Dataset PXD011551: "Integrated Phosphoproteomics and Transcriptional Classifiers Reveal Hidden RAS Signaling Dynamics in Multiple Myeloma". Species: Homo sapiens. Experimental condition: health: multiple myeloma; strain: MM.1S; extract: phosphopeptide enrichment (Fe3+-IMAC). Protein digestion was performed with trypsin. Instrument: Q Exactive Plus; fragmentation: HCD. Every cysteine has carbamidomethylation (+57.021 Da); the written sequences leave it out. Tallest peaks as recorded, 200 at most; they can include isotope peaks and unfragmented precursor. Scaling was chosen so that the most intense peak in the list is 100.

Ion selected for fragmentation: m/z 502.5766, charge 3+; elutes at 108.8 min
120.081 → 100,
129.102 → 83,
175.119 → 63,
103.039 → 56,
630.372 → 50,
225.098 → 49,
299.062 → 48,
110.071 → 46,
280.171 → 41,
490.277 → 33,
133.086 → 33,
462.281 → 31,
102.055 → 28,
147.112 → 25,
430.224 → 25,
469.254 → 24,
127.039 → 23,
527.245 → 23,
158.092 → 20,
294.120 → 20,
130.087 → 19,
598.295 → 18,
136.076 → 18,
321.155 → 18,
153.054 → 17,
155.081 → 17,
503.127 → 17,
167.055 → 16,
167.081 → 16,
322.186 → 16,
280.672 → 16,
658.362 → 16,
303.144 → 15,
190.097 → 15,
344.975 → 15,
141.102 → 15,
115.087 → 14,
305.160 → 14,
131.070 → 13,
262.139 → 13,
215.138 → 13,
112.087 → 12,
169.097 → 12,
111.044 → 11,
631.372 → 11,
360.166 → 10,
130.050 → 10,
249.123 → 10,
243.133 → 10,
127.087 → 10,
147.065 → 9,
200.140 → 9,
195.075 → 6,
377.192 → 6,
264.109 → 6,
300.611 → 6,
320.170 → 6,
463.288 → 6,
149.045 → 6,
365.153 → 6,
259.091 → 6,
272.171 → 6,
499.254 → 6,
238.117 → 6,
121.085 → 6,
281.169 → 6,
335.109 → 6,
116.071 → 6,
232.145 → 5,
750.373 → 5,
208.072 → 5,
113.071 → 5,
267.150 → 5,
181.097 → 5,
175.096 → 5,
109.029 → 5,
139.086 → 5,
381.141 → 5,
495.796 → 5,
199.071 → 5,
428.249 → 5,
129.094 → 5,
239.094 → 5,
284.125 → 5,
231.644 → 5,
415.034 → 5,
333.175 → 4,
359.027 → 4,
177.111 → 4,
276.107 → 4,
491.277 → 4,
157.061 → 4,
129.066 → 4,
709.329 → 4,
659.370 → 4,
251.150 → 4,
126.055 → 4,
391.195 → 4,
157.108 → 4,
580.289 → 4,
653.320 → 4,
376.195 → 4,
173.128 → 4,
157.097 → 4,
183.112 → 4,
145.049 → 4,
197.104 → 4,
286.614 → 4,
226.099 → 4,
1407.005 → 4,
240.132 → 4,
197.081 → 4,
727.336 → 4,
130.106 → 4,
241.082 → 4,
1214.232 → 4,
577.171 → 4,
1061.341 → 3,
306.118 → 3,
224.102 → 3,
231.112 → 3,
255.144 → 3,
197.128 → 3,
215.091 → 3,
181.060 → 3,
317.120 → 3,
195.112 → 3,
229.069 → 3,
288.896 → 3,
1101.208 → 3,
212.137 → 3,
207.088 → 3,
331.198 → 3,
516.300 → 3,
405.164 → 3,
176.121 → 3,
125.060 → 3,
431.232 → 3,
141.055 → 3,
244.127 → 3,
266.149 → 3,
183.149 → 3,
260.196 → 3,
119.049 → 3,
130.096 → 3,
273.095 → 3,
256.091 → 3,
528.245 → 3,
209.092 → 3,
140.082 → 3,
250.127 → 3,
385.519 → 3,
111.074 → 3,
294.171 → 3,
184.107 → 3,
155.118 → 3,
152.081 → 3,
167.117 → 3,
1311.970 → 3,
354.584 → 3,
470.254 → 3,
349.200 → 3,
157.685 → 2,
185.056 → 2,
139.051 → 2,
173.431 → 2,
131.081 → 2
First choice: YRGLPAPGPS(+79.97)PADK
Assignment confidence: 90%
Next best: none
PTMs: phosphorylation on S10
Molecular formula: C64H101N18O22P
Monoisotopic mass: 1504.7075 Da
Error: +0.3 ppm
Bond coverage: 9 of 13
Protein match: Actin nucleation-promoting factor WAS (WAS, P42768)
Protein positions: 212-225
Species: Homo sapiens
Marked peaks:
y1	147.112
y2	262.139
y3	333.175
y4	430.224
b2	320.170
b3	377.192
b4	490.277
b5^2+	294.171
b6	658.362
y1-H2O	129.102
y1-NH3	130.087
y2-H2O	244.127
y5-H3PO4	499.254
y7-H3PO4	653.320
y8-H3PO4	750.373
b2-NH3	303.144
b3-NH3	360.166
a3	349.200
a4	462.281
a6	630.372
imm. R-NH3	112.087
imm. Y	136.076
a4 iso1	463.288
b4 iso1	491.277
a6 iso1	631.372
b6 iso1	659.370